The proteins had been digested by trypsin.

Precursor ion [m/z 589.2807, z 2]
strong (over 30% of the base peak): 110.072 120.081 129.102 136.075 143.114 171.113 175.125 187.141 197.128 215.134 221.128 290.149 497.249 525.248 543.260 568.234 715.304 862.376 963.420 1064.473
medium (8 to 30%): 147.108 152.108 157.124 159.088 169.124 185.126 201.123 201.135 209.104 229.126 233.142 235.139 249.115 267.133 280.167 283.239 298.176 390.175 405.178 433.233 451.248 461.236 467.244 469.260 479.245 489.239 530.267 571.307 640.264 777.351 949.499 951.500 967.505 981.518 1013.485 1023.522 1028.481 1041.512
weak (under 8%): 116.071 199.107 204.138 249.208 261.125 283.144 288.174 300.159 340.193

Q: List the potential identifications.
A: LTTFFYDDR
P(correct): 99%

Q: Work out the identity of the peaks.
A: 120.081 -> F immonium | 136.075 -> Y immonium | 187.141 -> a2 | 197.128 -> b2-H2O | 290.149 -> y2 | 298.176 -> b3-H2O | 405.178 -> y3 | 568.234 -> y4 | 715.304 -> y5 | 862.376 -> y6 | 963.420 -> y7 | 1064.473 -> y8

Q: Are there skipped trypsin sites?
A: No missed sites.

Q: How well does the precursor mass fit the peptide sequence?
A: By calculation the m/z is 589.2798, which means an error of +1.4 ppm.

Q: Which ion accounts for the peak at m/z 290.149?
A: The signal at m/z 290.149 is annotated y2: the last 2 residues (DR), charge 1+.

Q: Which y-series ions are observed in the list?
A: y2, y3, y4, y5, y6, y7 and y8.